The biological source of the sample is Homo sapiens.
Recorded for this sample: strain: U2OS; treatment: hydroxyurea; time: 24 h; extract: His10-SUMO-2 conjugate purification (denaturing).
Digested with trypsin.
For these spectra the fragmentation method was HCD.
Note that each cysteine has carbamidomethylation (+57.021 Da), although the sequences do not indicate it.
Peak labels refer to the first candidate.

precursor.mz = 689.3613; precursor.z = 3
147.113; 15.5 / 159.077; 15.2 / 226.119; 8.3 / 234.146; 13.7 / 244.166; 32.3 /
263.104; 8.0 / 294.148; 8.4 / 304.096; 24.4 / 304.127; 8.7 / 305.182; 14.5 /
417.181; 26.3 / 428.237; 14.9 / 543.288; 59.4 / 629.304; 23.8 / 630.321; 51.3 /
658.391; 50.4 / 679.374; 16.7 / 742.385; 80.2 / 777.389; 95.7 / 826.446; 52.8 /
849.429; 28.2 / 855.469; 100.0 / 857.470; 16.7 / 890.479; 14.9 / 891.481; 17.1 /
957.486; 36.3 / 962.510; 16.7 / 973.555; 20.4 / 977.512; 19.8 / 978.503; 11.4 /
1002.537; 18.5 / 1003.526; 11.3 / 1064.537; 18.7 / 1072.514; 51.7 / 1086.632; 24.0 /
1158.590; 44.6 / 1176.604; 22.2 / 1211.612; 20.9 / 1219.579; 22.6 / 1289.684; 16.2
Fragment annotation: y1 147.113, internal PQ 226.119, b7^2 428.237, y5 543.288, b5 629.304, y6 630.321, b6 742.385, y7 777.389, b7 855.469, y8 890.479, y9 977.512, b8 1002.537, y10 1064.537, b10-H2O 1158.590, b10 1176.604, y11 1211.612, b11 1289.684
Best match: [Carbamyl]-DSVRQIIFSSLFSPQGNK
Estimated probability: 99%
Could also be: none in contention
PTMs: carbamylation on the N-terminus
Elemental formula: C91H144N26O29
Calculated mass: 2065.0593 Da
Intensity explained: 54%
Backbone bonds with an ion: 10 of 17
Source protein: Integrator complex subunit 15 (INTS15, Q96N11)
Location: 88-105
Species: Homo sapiens
Precursor neutral mass: 2065.062 Da